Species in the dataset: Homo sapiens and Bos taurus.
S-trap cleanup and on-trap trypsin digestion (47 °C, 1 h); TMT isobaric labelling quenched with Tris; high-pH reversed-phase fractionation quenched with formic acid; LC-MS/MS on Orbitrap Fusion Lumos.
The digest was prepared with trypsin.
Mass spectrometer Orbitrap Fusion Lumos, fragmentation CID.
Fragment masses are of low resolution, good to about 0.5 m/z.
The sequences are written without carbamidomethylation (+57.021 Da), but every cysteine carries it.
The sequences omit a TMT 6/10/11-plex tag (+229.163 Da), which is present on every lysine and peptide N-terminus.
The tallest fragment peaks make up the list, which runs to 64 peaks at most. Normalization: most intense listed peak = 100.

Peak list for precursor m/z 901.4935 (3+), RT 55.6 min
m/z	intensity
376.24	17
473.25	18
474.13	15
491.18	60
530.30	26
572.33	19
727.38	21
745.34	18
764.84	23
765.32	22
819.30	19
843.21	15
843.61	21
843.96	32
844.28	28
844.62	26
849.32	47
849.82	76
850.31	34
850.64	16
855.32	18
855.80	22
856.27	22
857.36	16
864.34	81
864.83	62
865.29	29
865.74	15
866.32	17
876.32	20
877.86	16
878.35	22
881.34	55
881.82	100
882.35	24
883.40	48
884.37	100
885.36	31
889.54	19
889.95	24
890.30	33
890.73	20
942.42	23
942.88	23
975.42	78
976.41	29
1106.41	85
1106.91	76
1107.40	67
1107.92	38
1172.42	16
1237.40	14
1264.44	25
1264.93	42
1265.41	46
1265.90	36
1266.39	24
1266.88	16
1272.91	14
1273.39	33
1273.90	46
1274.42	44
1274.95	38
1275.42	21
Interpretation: MKQEPVKPEEGRDMANR (90%)
PTMs: only the fixed ones | Theoretical neutral mass: 2701.4612 Da | Share of listed intensity explained: 25% | Protein match: Transforming protein RhoA (RHOA, P61586) | Position in protein: 134-150 | Species: Homo sapiens | Precursor neutral mass: 2701.459 Da | Stretches of unproven order: M1-E4, P5-K7, P8-E9, G11-D13, A15-N16
Fragment matches:
376.24	17	?
473.25	18	y4-H2O
474.13	15	?
491.18	60	y4
530.30	26	?
572.33	19	?
727.38	21	?
745.34	18	y6-NH3
764.84	23	?
765.32	22	b7++
819.30	19	y7
843.21	15	?
843.61	21	b16+++
843.96	32	?
844.28	28	?
844.62	26	?
849.32	47	?
849.82	76	?
850.31	34	?
850.64	16	?
855.32	18	?
855.80	22	?
856.27	22	?
857.36	16	?
864.34	81	y13++
864.83	62	?
865.29	29	?
865.74	15	?
866.32	17	?
876.32	20	?
877.86	16	?
878.35	22	b9++
881.34	55	?
881.82	100	?
882.35	24	?
883.40	48	?
884.37	100	?
885.36	31	?
889.54	19	?
889.95	24	?
890.30	33	?
890.73	20	?
942.42	23	b10++
942.88	23	?
975.42	78	b4
976.41	29	b4 iso1
1106.41	85	b13++
1106.91	76	?
1107.40	67	?
1107.92	38	?
1172.42	16	b14++
1237.40	14	?
1264.44	25	?
1264.93	42	b16++
1265.41	46	?
1265.90	36	?
1266.39	24	?
1266.88	16	?
1272.91	14	?
1273.39	33	?
1273.90	46	?
1274.42	44	?
1274.95	38	?
1275.42	21	?